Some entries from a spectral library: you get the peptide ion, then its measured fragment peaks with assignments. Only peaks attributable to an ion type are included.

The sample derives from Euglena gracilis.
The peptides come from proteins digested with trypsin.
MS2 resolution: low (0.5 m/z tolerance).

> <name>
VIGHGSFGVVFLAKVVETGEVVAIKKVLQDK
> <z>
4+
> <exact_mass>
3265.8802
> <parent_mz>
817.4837
m/z | I | annotation
:-: | :-: | :-:
379.2 | 783 | a4
407.2 | 664 | b4
464.2 | 261 | b5
602.3 | 219 | y5
730.4 | 766 | y6
731.4 | 247 | y6 iso1
764.4 | 636 | y14^2+
829.5 | 463 | y15^2+
854.4 | 650 | b9
858.5 | 364 | y7
878.5 | 882 | y16^2+
928.0 | 1000 | y17^2+
953.5 | 480 | b10
954.5 | 995 | y8-NH3 or y27^3+
971.6 | 352 | y8
992.6 | 701 | y18^2+
1027.6 | 597 | y19^2+
1042.7 | 644 | y9
1043.7 | 451 | y9 iso1
1100.6 | 310 | b11
Confidence in the match: high

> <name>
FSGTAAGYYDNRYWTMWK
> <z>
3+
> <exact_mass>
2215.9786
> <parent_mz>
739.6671
m/z | I | annotation
:-: | :-: | :-:
207.1 | 102 | a2
333.2 | 63 | y2
393.1 | 87 | b4
446.2 | 111 | b5-H2O or y3-H2O
592.2 | 70 | b7
734.3 | 110 | y5-NH3 or b13^2+
813.8 | 101 | y11^2+
841.9 | 372 | y12^2+
877.4 | 460 | y13^2+ or b15^2+
913.4 | 593 | y14^2+
963.4 | 141 | y15^2+
983.4 | 98 | y16-NH3^2+ or y16-H2O^2+
991.9 | 1000 | y16^2+
1035.5 | 511 | y17^2+
Confidence in the match: high

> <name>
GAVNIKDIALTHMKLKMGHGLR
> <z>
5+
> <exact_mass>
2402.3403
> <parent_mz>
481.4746
m/z | I | annotation
:-: | :-: | :-:
345.2 | 155 | y3
470.6 | 438 | y12^3+
539.3 | 683 | y5
540.3 | 210 | y5 iso1
566.3 | 182 | b6-NH3
585.8 | 395 | y10^2+
608.0 | 473 | y16^3+
654.3 | 157 | y11^2+
670.3 | 753 | y6
704.9 | 619 | y12^2+
761.4 | 163 | y13^2+
796.9 | 1000 | y14^2+
798.4 | 361 | y7
853.5 | 242 | y15^2+
911.0 | 224 | y16^2+
911.5 | 208 | y8
1039.6 | 231 | y9
Confidence in the match: high

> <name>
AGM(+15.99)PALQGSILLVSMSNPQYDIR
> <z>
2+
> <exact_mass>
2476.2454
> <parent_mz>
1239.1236
m/z | I | annotation
:-: | :-: | :-:
288.2 | 291 | y2
444.2 | 160 | b5
529.3 | 211 | a6
557.2 | 271 | b6
667.4 | 240 | b7-H2O
685.3 | 569 | b7
694.3 | 154 | y5
791.4 | 1000 | y6
829.4 | 229 | b9
905.4 | 392 | y7
914.5 | 245 | a10
924.5 | 182 | b10-H2O
942.5 | 259 | b10
992.5 | 527 | y8
1055.5 | 253 | b11
1101.6 | 475 | y20^2+
1123.5 | 208 | y9
1210.5 | 891 | y10
1211.6 | 515 | y10 iso1
1267.8 | 337 | b13
1309.7 | 177 | y11
Confidence in the match: high

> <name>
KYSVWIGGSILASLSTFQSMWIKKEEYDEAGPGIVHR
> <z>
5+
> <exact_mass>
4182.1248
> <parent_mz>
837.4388
m/z | I | annotation
:-: | :-: | :-:
264.1 | 104 | a2
638.3 | 146 | b12^2+
664.3 | 215 | b5
665.3 | 109 | b5 iso1
678.4 | 415 | y6
735.4 | 548 | y7
736.4 | 106 | y7 iso1
777.4 | 349 | b6
778.4 | 210 | b6 iso1
806.4 | 121 | y8
891.5 | 151 | b8
903.8 | 846 | y23^3+
960.5 | 211 | b9-H2O
970.1 | 933 | b18^2+
978.5 | 794 | b9
979.5 | 347 | b9 iso1
994.2 | 1000 | y26^3+
1031.8 | 632 | y27^3+
1050.5 | 95 | y10
1091.6 | 559 | b10
1092.6 | 173 | b10 iso1
1123.5 | 111 | y19^2+
1204.7 | 168 | b11
Confidence in the match: high